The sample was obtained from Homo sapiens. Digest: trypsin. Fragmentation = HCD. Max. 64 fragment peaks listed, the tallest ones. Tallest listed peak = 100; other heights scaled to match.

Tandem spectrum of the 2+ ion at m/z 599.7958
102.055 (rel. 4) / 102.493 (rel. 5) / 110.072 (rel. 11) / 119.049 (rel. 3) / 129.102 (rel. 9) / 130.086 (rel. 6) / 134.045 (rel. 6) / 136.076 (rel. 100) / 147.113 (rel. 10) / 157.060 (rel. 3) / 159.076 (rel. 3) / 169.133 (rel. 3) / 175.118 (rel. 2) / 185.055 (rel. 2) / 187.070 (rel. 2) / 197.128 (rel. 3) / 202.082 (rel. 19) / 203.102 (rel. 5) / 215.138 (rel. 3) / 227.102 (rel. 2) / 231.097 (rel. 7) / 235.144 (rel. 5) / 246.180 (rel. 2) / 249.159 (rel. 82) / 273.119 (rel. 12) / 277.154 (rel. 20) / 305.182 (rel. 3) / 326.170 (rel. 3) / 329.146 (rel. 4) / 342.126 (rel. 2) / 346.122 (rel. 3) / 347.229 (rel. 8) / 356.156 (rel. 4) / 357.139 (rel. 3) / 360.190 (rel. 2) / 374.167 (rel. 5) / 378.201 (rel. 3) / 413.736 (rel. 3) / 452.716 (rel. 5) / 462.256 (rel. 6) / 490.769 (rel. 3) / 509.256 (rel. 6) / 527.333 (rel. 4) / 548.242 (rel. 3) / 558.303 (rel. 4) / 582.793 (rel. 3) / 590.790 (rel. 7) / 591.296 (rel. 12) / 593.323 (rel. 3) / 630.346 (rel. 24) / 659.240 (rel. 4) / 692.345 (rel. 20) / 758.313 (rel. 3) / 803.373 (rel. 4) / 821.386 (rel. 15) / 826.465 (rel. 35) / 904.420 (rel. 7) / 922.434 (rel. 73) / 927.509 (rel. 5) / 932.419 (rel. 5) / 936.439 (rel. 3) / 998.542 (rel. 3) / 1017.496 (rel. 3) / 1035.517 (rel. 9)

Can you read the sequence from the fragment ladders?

The precursor at m/z 599.7958, charge 2+, has a neutral mass of 1197.577 Da.

In the y series, reading runs from the C-terminus and begins at water plus a proton (19.018):
y1 147.113: +128.095 = K
y2 246.180: +99.067 = V
y3 347.229: +101.049 = T
y4 462.256: +115.027 = D
y5 591.296: +129.040 = E
y6 692.345: +101.049 = T
y7 821.386: +129.041 = E
y8 922.434: +101.048 = T
y9 1035.517: +113.083 = L/I
Gap between the last y ion and the whole peptide (MH+): 163.07 = Y

Beginning at a proton (1.007), read the b ions from the N-terminus:
b2 277.154: +276.147 = tentatively L/I + Y, order unknown
b3 378.201: +101.047 = T

The peptide comes out as YLTETEDTVK, calculated mass 1197.576 Da. Telling L from I takes more than these masses.

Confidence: 99%
Ion assignments:
| m/z | ion |
|---|---|
| 102.055 | E immonium |
| 129.102 | y1-H2O |
| 130.086 | y1-NH3 |
| 136.076 | Y immonium |
| 147.113 | y1 |
| 197.128 | int(LT-H2O) |
| 203.102 | int(TE-CO) |
| 215.138 | int(LT) |
| 231.097 | int(TE) |
| 246.180 | y2 |
| 249.159 | a2 |
| 277.154 | b2 |
| 346.122 | int(TED) |
| 347.229 | y3 |
| 360.190 | b3-H2O |
| 378.201 | b3 |
| 452.716 | y8-H2O++ |
| 462.256 | y4 |
| 509.256 | y9-H2O++ |
| 590.790 | precursor-H2O++ |
| 591.296 | y5 |
| 692.345 | y6 |
| 803.373 | y7-H2O |
| 821.386 | y7 |
| 904.420 | y8-H2O |
| 922.434 | y8 |
| 1035.517 | y9 |
Apparently also in the isolation window: SNATPVPEVASK, charge 2, m/z 600.32; its peaks: b2 202.082, b3 273.119, y3 305.182, b4 374.167, y6 630.346, y8 826.465, y9 927.509